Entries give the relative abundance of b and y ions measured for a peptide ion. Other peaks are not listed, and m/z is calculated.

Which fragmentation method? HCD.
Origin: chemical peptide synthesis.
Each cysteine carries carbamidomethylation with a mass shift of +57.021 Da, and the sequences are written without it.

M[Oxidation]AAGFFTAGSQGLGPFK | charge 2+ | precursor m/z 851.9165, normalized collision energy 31
147.113,50.2 "y_1";
219.080,100.0 "b_2";
290.117,44.6 "b_3";
347.138,30.2 "b_4";
391.234,26.7 "y_3";
448.255,80.3 "y_4";
618.361,38.2 "y_6";
746.420,18.3 "y_7";
890.473,98.7 "y_9";
1062.558,89.7 "y_11";
1209.626,72.7 "y_12";
1356.695,23.2 "y_13";
1413.716,62.3 "y_14";
1484.753,26.9 "y_15"

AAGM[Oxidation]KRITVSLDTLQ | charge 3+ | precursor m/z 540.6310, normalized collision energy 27
143.081,1.4 "b_2";
147.076,100.0 "y_1";
200.103,0.9 "b_3";
260.160,7.8 "y_2";
347.138,1.2 "b_4";
361.208,0.4 "y_3";
423.237,0.4 "b_8^2+";
472.771,1.8 "b_9^2+";
475.233,0.2 "b_5";
476.235,0.2 "y_4";
516.287,2.7 "b_10^2+";
572.829,5.0 "b_11^2+";
573.330,2.5 "y_10^2+";
630.342,21.6 "b_12^2+";
631.334,4.2 "b_6";
680.866,35.9 "b_13^2+";
710.895,0.4 "y_12^2+";
737.408,13.3 "b_14^2+";
744.419,0.9 "b_7";
845.466,1.1 "b_8";
944.535,1.9 "b_9";
1031.567,0.4 "b_10";
1144.651,0.4 "b_11";
1145.652,0.2 "y_10";
1259.678,0.6 "b_12";
1360.725,1.1 "b_13"

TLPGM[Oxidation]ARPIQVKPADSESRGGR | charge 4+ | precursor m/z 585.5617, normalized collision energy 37
175.119,7.4 "y_1";
215.139,17.0 "b_2";
266.651,26.8 "y_5^2+";
289.162,3.4 "y_3";
344.500,4.1 "y_10^3+";
374.688,54.7 "y_7^2+";
387.199,3.5 "y_11^3+";
432.202,2.6 "y_8^2+";
467.720,4.4 "y_9^2+";
516.247,100.0 "y_10^2+";
516.249,100.0 "b_5";
580.294,11.0 "y_11^2+";
584.987,4.5 "y_16^3+";
603.317,3.1 "b_17^3+";
608.666,8.6 "y_17^3+";
629.829,6.4 "y_12^2+";
657.678,6.0 "y_18^3+";
676.685,24.7 "y_19^3+";
693.858,4.8 "y_13^2+";
703.369,13.4 "b_20^3+";
709.036,81.6 "y_20^3+";
798.926,12.0 "y_15^2+";
1031.486,7.4 "y_10"

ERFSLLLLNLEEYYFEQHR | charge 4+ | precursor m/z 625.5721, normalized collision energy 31
175.119,17.1 "y_1";
312.178,10.6 "y_2";
358.677,1.6 "y_5^2+";
373.713,5.6 "b_6^2+";
430.255,5.9 "b_7^2+";
440.236,13.6 "y_3";
520.251,9.2 "b_4";
521.741,6.5 "y_7^2+";
569.279,22.1 "y_4";
586.262,9.8 "y_8^2+";
633.336,57.5 "b_5";
650.783,19.4 "y_9^2+";
707.325,17.1 "y_10^2+";
716.347,37.9 "y_5";
746.420,100.0 "b_6";
764.347,34.4 "y_11^2+";
820.889,21.6 "y_12^2+";
859.504,75.0 "b_7";
877.431,11.3 "y_13^2+";
879.411,43.5 "y_6";
972.588,8.6 "b_8";
1042.474,23.5 "y_7";
1086.631,5.1 "b_9";
1171.517,22.0 "y_8";
1300.559,15.5 "y_9";
1413.643,2.3 "y_10"

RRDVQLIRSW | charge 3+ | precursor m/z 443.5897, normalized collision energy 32
157.108,6.3 "b_2^2+";
205.097,34.3 "y_1";
214.622,100.0 "b_3^2+";
264.156,6.8 "b_4^2+";
281.161,1.9 "y_4^2+";
292.129,12.2 "y_2";
328.185,17.5 "b_5^2+";
384.727,21.9 "b_6^2+";
428.236,1.9 "b_3";
441.269,18.5 "b_7^2+";
448.230,18.0 "y_3";
519.320,4.0 "b_8^2+";
527.305,13.2 "b_4";
561.314,47.8 "y_4";
562.836,2.9 "b_9^2+";
655.363,1.8 "b_5";
674.398,41.0 "y_5";
768.448,2.4 "b_6";
802.457,10.7 "y_6";
901.525,31.9 "y_7";
1016.552,1.9 "y_8"

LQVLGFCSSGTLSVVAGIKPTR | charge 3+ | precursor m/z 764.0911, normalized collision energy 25
175.119,0.6 "y_1";
242.150,54.7 "b_2";
341.218,43.6 "b_3";
373.219,4.6 "y_3";
421.266,1.0 "y_8^2+";
454.302,11.2 "b_4";
470.801,0.6 "y_9^2+";
501.314,3.9 "y_4";
511.324,3.5 "b_5";
649.893,5.2 "y_13^2+";
658.392,5.3 "b_6";
671.420,4.2 "y_6";
693.409,6.8 "y_14^2+";
736.925,21.6 "y_15^2+";
742.457,4.6 "y_7";
816.941,34.8 "y_16^2+";
818.423,2.4 "b_7";
841.525,4.0 "y_8";
890.475,24.4 "y_17^2+";
918.985,100.0 "y_18^2+";
940.594,1.3 "y_9";
975.527,64.2 "y_19^2+";
1025.062,59.7 "y_20^2+";
1027.626,3.9 "y_10";
1140.710,1.3 "y_11";
1298.779,0.9 "y_13";
1385.811,0.7 "y_14"